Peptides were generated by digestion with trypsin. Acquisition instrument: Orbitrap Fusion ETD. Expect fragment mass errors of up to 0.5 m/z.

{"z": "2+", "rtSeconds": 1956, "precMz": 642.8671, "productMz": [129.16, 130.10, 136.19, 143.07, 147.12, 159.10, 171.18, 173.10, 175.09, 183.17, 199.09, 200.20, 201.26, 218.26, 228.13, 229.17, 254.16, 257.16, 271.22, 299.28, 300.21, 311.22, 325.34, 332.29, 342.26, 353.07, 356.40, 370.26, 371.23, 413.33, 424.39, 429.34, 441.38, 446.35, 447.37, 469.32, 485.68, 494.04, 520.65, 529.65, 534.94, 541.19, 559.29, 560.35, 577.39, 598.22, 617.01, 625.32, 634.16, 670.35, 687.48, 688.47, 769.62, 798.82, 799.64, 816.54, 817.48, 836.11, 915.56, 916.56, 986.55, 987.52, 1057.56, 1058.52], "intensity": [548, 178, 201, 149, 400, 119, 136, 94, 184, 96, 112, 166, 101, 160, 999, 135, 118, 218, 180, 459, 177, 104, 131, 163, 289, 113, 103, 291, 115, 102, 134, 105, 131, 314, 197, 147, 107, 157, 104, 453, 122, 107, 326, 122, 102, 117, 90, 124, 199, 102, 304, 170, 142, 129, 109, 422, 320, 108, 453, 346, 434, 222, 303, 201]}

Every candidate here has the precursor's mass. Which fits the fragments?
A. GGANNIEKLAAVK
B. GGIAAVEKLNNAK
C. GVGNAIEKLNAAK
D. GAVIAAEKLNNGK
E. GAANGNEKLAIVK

B

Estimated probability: 99%
What each peak is: y1-H2O at 129.16 | y1 at 147.12 | a3 or y2-H2O at 200.20 | y2 at 218.26 | b3 at 228.13 | a4 at 271.22 | b4 at 299.28 | y3 at 332.29 | a5 at 342.26 | b5 at 370.26 | y4 at 446.35 | b6 at 469.32 | y9^2+ at 494.04 | y10^2+ at 529.65 | y5 at 559.29 | y5 M+1 at 560.35 | b7 at 598.22 | prec-H2O^2+ at 634.16 | y6 at 687.48 | y6 M+1 at 688.47 | y7 at 816.54 | y8 at 915.56 | y9 at 986.55 | y9 M+1 at 987.52 | y10 at 1057.56 | y10 M+1 at 1058.52